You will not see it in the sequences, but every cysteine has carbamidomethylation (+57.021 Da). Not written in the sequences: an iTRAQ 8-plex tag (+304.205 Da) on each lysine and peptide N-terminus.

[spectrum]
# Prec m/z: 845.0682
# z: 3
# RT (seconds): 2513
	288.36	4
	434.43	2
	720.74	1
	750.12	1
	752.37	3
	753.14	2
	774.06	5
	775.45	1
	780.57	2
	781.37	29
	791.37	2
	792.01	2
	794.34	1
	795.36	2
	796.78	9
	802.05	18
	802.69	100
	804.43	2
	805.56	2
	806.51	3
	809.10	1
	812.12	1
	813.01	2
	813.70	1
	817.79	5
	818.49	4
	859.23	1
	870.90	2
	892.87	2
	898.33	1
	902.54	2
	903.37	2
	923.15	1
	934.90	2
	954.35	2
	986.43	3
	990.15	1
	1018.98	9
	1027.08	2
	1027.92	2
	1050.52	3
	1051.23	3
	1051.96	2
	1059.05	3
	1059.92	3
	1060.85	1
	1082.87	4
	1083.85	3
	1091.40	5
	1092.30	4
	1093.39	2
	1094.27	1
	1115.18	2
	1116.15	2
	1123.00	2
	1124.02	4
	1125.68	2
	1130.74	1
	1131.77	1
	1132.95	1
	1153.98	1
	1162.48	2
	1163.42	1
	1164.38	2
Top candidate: EMQQEM(diox)LLRDEETM(ox)ELR - 25%; alternatively EM(diox)QQEMLLRDEETM(ox)ELR - 5%; alternatively something else - 70%
The fragments leave the site open.
Observed mass: 2532.183 Da
Peak assignments for the first candidate:
288.36,y2
434.43,b1
1059.05,b14²⁺
804.43,b4-NH3
796.78,b10-H2O²⁺

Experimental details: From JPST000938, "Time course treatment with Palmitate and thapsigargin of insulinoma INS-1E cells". The biological source of the sample is Rattus rattus. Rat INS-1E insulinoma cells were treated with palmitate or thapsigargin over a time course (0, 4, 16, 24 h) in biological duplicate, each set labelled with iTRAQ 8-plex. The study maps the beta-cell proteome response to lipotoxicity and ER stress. Experimental condition: material: INS-1E insulinoma cells; strain: INS-1E. Peptides were produced with trypsin as the protease. The instrument was LTQ Orbitrap Velos, and the fragmentation method was CID. Fragment masses are of low resolution, good to about 0.5 m/z.